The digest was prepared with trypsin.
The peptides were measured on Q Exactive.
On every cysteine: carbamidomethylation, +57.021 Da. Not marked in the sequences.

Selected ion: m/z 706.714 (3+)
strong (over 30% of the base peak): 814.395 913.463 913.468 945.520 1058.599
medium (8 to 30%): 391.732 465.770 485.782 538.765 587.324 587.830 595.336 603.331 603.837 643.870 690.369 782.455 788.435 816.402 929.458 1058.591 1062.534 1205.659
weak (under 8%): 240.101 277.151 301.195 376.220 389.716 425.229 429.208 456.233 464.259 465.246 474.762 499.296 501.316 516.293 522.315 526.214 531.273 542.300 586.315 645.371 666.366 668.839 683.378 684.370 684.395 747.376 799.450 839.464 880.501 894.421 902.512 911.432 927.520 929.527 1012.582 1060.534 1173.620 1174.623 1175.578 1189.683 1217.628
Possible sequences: unknown